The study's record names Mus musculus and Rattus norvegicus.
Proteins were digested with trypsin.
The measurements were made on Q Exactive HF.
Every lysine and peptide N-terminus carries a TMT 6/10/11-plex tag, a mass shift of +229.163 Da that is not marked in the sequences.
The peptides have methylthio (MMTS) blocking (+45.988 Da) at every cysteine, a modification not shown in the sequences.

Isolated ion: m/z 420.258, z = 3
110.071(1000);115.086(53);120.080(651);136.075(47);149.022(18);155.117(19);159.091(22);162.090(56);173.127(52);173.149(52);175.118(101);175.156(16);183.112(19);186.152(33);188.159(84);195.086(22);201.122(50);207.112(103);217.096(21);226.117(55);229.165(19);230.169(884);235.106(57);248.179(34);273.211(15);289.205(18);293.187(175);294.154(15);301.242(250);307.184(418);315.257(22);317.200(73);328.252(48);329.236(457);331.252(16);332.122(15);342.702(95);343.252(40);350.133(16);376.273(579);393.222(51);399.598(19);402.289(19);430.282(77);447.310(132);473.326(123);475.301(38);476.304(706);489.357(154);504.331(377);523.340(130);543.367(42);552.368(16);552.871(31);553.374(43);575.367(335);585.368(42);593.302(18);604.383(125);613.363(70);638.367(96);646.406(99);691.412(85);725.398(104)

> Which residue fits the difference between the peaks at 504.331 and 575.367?
The residue mass of alanine (A) is 71.037, which matches the gap of 71.036.

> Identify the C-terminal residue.
K, that is, lysine.

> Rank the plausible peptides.
VFHAAGAK, confident

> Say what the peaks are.
376.273 = y1+; 447.310 = y2+; 504.331 = y3+; 575.367 = y4+; 646.406 = y5+; 329.236 = b1+; 476.304 = b2+; 613.363 = b3+; 307.184 = b3++; 342.702 = b4++; 430.282 = y2-NH3+; 301.242 = a1+; 585.368 = a3+; 110.071 = imm H; 120.080 = imm F; 230.169 = cleaved tag

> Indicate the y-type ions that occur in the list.
y1, y2, y3, y4 and y5.